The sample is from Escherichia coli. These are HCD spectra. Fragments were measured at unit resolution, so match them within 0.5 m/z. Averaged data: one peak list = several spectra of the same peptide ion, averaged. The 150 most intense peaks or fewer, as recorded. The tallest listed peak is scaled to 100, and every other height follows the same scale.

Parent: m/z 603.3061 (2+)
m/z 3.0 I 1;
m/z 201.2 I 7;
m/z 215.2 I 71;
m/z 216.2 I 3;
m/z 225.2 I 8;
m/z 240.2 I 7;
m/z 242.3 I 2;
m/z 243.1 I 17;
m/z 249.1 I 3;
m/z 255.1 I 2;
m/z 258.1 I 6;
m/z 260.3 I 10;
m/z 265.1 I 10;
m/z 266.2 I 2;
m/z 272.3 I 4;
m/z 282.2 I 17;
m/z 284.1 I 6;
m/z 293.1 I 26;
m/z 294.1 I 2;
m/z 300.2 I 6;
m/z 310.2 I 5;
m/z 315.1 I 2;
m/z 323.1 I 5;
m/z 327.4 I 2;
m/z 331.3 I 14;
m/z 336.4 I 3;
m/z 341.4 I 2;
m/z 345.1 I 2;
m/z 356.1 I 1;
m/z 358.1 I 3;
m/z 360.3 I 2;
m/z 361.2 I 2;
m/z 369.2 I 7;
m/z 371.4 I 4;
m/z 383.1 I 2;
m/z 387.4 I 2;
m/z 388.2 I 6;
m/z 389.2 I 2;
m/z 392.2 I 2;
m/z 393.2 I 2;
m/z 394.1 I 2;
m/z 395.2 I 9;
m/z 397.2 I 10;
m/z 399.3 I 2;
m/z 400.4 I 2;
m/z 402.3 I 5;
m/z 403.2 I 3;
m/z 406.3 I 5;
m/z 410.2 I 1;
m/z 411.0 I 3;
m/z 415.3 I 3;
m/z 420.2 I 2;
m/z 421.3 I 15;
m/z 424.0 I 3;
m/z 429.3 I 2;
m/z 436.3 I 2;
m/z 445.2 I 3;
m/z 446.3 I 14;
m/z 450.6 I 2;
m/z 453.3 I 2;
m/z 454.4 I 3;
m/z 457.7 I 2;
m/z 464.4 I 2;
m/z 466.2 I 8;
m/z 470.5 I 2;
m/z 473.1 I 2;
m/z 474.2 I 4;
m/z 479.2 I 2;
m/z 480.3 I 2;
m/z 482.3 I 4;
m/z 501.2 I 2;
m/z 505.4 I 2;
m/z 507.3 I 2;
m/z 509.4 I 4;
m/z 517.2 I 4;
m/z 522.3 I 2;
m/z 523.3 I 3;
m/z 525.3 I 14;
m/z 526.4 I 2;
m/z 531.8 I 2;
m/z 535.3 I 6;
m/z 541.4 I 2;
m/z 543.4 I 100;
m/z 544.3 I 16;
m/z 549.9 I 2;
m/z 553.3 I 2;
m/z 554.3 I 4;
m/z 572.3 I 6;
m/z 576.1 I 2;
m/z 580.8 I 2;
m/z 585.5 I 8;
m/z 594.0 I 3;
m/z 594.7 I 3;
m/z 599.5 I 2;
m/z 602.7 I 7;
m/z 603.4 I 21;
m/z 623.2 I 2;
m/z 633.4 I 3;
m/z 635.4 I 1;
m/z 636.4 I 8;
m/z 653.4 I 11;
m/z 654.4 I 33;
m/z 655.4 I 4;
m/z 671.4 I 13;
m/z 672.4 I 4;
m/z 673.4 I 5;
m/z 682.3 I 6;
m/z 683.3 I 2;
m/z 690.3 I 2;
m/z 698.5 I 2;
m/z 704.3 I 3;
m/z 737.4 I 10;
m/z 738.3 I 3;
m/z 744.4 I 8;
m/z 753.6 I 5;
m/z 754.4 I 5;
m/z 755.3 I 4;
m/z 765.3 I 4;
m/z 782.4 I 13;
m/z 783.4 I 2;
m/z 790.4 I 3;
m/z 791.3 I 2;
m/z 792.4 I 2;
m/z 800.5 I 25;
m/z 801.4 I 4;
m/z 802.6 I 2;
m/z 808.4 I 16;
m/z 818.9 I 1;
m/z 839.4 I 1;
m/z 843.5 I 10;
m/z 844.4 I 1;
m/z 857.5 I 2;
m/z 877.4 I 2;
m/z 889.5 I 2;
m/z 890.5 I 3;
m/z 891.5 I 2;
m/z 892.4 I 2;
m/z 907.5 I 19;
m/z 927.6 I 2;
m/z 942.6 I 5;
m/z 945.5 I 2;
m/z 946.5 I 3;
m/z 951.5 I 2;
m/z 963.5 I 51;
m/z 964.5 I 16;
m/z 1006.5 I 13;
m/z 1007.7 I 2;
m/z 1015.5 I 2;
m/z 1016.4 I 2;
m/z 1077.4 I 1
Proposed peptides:
1. EIYEQPN(+0.98)AIK (0.99)
Mods: deamidation on N7 | Calculated mass: 1204.5976 Da | Bonds covered: 7 of 9 | Source protein: Glutamine--fructose-6-phosphate aminotransferase [isomerizing] (glmS, P17169) | Protein's organism: Escherichia coli
Identified fragments: 215.2: a2 | 225.2: b2-H2O | 243.1: b2 | 260.3: y2 | 331.3: y3 | 388.2: b3-H2O | 389.2: b3-H2O iso1 | 406.3: b3 | 429.3: y4-NH3 | 446.3: y4 | 517.2: b4-H2O | 525.3: y5-H2O | 535.3: b4 | 543.4: y5 | 544.3: y5 iso1 | 653.4: y6-H2O | 654.4: y6-NH3 | 655.4: y6-NH3 iso1 | 671.4: y6 | 672.4: y6 iso1 | 782.4: y7-H2O | 800.5: y7 | 801.4: y7 iso1 | 963.5: y8 | 964.5: y8 iso1